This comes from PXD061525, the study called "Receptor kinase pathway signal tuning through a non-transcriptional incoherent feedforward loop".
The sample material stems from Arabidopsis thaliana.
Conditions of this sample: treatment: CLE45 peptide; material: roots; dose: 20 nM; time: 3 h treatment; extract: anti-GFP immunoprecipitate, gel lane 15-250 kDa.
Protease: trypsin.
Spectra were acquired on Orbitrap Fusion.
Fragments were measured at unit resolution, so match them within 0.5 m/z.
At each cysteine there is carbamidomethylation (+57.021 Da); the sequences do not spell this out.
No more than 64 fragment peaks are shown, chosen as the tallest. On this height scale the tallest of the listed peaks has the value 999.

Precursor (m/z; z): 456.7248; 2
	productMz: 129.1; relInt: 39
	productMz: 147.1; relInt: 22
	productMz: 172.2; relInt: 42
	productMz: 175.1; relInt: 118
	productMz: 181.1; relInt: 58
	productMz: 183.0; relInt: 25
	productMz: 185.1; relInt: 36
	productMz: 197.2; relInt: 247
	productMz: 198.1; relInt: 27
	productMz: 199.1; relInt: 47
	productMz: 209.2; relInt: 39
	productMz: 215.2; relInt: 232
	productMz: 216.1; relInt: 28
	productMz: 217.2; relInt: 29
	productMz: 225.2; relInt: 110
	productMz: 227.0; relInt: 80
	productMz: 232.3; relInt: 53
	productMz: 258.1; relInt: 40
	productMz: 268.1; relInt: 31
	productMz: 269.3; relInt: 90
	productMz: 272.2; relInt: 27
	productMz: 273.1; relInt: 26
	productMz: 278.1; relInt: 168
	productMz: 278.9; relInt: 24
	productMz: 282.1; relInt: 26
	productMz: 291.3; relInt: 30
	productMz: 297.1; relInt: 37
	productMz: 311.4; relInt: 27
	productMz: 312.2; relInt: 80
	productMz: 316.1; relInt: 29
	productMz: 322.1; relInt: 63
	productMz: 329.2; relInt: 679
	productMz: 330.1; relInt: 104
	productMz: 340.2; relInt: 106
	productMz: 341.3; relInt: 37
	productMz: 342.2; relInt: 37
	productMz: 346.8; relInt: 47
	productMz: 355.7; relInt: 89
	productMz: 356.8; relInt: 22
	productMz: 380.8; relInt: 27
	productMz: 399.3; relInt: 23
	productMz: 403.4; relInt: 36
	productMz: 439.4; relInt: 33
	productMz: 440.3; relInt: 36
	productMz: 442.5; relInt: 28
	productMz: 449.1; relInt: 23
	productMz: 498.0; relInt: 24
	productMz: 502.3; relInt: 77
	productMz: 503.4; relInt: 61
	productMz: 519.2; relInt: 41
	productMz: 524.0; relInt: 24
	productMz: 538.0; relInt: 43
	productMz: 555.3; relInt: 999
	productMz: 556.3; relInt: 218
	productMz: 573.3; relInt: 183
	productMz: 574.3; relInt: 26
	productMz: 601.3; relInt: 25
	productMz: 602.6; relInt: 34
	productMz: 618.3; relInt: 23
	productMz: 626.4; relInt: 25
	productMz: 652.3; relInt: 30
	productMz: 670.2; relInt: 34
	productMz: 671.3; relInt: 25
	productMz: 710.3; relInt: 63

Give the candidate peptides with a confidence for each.
ELDPEPGR (99%)

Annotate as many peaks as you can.
555.3 (y5), 329.2 (y3), 215.2 (a2), 556.3 (y5+i), 278.1 (y5^2), 175.1 (y1), 225.2 (b2-H2O), 340.2 (b3-H2O), 269.3 (y5-H2O^2), 312.2 (y3-NH3), 440.3 (y4-H2O), 652.3 (y6-H2O)

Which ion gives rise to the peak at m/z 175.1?
The peak at m/z 175.1 comes from y1, that is, the last residue (R), charge 1+.

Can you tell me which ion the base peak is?
m/z 555.3 is labelled y5, which refers to the last 5 residues (PEPGR), charge 1+.